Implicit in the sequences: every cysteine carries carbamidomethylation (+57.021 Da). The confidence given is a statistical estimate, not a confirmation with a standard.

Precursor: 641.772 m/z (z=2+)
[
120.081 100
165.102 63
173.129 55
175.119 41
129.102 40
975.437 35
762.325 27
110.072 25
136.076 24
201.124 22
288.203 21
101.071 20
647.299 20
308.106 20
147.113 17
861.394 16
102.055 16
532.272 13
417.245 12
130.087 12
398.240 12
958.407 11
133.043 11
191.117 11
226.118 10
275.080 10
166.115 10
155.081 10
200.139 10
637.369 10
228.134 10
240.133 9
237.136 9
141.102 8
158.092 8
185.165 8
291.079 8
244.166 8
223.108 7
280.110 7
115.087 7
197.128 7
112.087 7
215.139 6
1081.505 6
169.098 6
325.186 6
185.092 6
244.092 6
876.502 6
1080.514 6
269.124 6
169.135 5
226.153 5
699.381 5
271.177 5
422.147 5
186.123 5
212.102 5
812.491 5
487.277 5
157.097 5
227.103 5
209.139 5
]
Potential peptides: {"FCNVDDDELR": "99%"}
Mods: only the fixed ones | Formula: C52H79N15O21S | Monoisotopic mass: 1281.5296 Da | Share of listed intensity explained: 41% | Backbone bonds with an ion: 8 of 9 | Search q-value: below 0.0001 | From protein: Cullin-associated NEDD8-dissociated protein 1 (CAND1, Q86VP6) | Residues: 263-272 | Taxon: Homo sapiens | Neutral mass: 1281.529 Da
Ion assignments:
[
120.081 100 [immonium F]
165.102 63 [?]
173.129 55 [?]
175.119 41 [y1]
129.102 40 [?]
975.437 35 [y8]
762.325 27 [y6]
110.072 25 [?]
136.076 24 [?]
201.124 22 [?]
288.203 21 [y2]
101.071 20 [?]
647.299 20 [y5]
308.106 20 [b2]
147.113 17 [?]
861.394 16 [y7]
102.055 16 [immonium E]
532.272 13 [y4]
417.245 12 [y3]
130.087 12 [?]
398.240 12 [?]
958.407 11 [y8-NH3]
133.043 11 [immonium C(cam)]
191.117 11 [?]
226.118 10 [?]
275.080 10 [?]
166.115 10 [?]
155.081 10 [?]
200.139 10 [?]
637.369 10 [?]
228.134 10 [?]
240.133 9 [?]
237.136 9 [?]
141.102 8 [?]
158.092 8 [y1-NH3]
185.165 8 [?]
291.079 8 [?]
244.166 8 [?]
223.108 7 [?]
280.110 7 [a2]
115.087 7 [?]
197.128 7 [?]
112.087 7 [immonium R-NH3]
215.139 6 [?]
1081.505 6 [?]
169.098 6 [?]
325.186 6 [?]
185.092 6 [?]
244.092 6 [?]
876.502 6 [?]
1080.514 6 [?]
269.124 6 [?]
169.135 5 [?]
226.153 5 [?]
699.381 5 [?]
271.177 5 [y2-NH3]
422.147 5 [b3]
186.123 5 [?]
212.102 5 [?]
812.491 5 [?]
487.277 5 [?]
157.097 5 [?]
227.103 5 [?]
209.139 5 [?]
]

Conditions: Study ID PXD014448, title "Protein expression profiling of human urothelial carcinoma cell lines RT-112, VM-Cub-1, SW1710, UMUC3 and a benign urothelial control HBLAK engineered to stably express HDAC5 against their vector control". Organism of origin: Homo sapiens. Recorded for this sample: strain: SW1710; material: cultured cells; genotype: empty vector control; health: urothelial carcinoma; medium: DMEM GlutaMAX with 10% fetal calf serum. The digestion used trypsin. Spectra from Q Exactive, fragmentation method HCD.